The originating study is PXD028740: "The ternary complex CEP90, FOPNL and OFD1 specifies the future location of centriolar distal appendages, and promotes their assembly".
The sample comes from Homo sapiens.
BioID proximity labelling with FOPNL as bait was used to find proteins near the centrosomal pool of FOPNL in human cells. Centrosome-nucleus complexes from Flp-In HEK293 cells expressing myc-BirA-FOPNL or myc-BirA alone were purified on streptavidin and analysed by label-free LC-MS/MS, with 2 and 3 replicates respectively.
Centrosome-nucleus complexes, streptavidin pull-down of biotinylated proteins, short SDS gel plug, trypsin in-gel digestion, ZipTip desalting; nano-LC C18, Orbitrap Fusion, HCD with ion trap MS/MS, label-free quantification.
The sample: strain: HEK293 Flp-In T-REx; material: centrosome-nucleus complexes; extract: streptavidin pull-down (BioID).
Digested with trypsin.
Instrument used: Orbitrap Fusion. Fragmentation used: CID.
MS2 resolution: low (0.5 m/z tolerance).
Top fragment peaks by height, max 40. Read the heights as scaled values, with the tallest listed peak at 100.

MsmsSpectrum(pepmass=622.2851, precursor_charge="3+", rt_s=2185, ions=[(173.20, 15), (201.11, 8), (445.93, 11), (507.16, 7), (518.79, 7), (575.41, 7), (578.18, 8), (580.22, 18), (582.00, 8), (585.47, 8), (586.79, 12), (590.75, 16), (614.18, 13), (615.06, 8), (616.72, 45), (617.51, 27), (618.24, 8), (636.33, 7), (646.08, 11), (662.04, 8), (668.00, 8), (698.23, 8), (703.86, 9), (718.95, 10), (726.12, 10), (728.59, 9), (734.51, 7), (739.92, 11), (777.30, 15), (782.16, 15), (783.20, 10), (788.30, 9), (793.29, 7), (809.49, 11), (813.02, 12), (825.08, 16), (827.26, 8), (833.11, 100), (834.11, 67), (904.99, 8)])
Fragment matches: 777.30 y6 | 668.00 y11²⁺ | 833.11 y14²⁺ | 201.11 b2 | 646.08 b6 | 173.20 a2 | 618.24 a6 | 445.93 y7²⁺ or y11³⁺ | 782.16 b14²⁺ or y13²⁺ | 616.72 precursor-H2O³⁺
Likeliest peptide: TVTNDDEEALDEETKR
Estimated confidence: 90%
Other possibilities: none in contention
PTMs: none
Monoisotopic mass: 1863.8334 Da
Mass error: +0.0 ppm
Matched intensity: 39%
Backbone bonds with an ion: 4 of 15
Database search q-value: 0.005
Taxon: Homo sapiens
Measured neutral mass: 1863.833 Da
Specificity: one end was not made by the enzyme